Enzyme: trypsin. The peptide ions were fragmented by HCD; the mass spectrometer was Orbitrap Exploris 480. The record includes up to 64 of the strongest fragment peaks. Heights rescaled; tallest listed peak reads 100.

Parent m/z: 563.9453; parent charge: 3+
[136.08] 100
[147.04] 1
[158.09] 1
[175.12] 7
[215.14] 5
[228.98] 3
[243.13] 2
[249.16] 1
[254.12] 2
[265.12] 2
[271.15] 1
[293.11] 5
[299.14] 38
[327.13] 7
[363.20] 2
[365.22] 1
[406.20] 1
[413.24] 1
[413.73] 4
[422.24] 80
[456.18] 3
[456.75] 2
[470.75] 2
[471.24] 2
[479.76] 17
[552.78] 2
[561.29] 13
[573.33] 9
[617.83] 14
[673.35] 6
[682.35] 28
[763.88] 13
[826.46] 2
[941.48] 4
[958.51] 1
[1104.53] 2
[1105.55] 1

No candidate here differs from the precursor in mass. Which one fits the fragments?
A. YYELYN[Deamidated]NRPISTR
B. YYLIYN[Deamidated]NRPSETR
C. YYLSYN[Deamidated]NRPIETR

Which one? A, YYELYN[Deamidated]NRPISTR.

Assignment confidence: 98%
Assigned peaks:
* 136.08 = imm. Y
* 422.24 = y7^2
* 299.14 = a2
* 682.35 = y11^2
* 479.76 = y8^2
* 617.83 = y10^2
* 561.29 = y9^2
* 763.88 = y12^2
* 573.33 = y5
* 327.13 = b2
* 175.12 = y1
* 673.35 = y11-H2O^2
* 293.11 = internal YE
* 215.14 = internal EL-CO
* 941.48 = y8-NH3
* 413.73 = y7-NH3^2
* 456.18 = b3
* 265.12 = internal YE-CO
* 243.13 = internal EL
* 471.24 = y8-NH3^2
* 363.20 = y3
* 552.78 = y9-NH3^2
* 826.46 = y7-NH3
* 470.75 = y8-H2O^2
* 958.51 = y8
* 158.09 = y1-NH3
* 271.15 = internal NR
* 413.24 = y7-H2O^2
* 406.20 = internal YEL
* 365.22 = y6^2